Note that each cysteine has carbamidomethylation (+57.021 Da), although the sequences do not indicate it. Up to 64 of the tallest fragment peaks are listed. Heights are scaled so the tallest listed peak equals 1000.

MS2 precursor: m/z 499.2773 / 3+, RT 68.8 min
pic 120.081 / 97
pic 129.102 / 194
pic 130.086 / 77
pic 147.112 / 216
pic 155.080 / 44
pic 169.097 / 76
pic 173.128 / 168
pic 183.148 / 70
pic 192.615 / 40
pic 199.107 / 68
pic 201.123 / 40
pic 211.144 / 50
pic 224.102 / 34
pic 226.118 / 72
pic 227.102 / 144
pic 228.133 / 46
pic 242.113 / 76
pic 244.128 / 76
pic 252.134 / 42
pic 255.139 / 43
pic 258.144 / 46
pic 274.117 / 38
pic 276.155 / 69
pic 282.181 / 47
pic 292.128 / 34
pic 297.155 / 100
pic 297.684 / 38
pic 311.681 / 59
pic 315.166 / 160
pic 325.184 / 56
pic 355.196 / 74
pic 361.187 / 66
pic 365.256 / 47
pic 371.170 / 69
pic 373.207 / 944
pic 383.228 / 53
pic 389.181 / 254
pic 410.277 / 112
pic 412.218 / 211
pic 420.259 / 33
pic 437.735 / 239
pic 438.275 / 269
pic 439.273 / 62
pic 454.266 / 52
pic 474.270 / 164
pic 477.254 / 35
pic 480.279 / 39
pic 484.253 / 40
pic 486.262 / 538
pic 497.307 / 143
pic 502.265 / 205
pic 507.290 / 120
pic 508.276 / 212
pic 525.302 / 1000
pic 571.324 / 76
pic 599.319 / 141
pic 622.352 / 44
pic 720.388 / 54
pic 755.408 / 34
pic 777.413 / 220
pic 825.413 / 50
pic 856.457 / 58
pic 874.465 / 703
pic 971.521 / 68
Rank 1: DKAPLPPGSFIPEK
Confidence: secure, 99%
PTMs: none
Formula: C70H110N16O20
Monoisotopic mass: 1494.8082 Da
Mass error: +1.2 ppm
Intensity explained: 82%
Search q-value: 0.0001
Source protein: Ribonuclease (AXG93_1027s1120, A0A176W327)
Location: 776-789
Protein's organism: Marchantia polymorpha
Neutral mass: 1494.810 Da
Residues whose order the peaks leave open: D1-K2, S9-I11
Peaks accounted for:
| m/z | ion |
|---|---|
| 120.08 | Imm-F |
| 129.10 | y1-H2O |
| 130.09 | y1-NH3 |
| 147.11 | y1 |
| 155.08 | int. PG |
| 169.10 | int. AP |
| 183.15 | int. PL-CO |
| 211.14 | int. PL |
| 224.10 | int. PGS-H2O |
| 226.12 | b2-H2O |
| 227.10 | b2-NH3 |
| 242.11 | int. PGS |
| 244.13 | b2 |
| 252.13 | int. PPG |
| 258.14 | y2-H2O |
| 274.12 | int. GSF-H2O |
| 276.16 | y2 |
| 282.18 | int. APL |
| 292.13 | int. GSF |
| 297.16 | b3-H2O |
| 311.68 | b6^2+ |
| 315.17 | b3 |
| 355.20 | y3-H2O |
| 373.21 | y3 |
| 389.18 | int. PGSF |
| 410.28 | int. KAPL |
| 412.22 | b4 |
| 437.74 | y8^2+ |
| 477.25 | y9-H2O^2+ |
| 486.26 | y9^2+ |
| 497.31 | a5 |
| 502.27 | int. PGSFI |
| 507.29 | b5-H2O |
| 508.28 | b5-NH3 |
| 525.30 | b5 |
| 599.32 | int. PPGSFI |
| 622.35 | b6 |
| 720.39 | y6 |
| 777.41 | y7 |
| 856.46 | y8-H2O |
| 874.47 | y8 |
| 971.52 | y9 |

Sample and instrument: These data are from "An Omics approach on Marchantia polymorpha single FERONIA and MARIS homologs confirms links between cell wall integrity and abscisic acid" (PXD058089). The sample was taken from Marchantia polymorpha. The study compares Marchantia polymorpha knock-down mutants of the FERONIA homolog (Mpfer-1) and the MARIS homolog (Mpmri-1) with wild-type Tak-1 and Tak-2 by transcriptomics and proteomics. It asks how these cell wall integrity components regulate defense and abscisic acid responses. The sample: run type: fraction series; material: thallus with rhizoids; pooled conditions: Tak-1, Tak-2, Mpfer-1, Mpmri-1; extract: strong cation exchange fractionation; fraction: SCX fraction 6. Enzyme: trypsin. The peptide ions were fragmented by HCD; the mass spectrometer was Q Exactive Plus.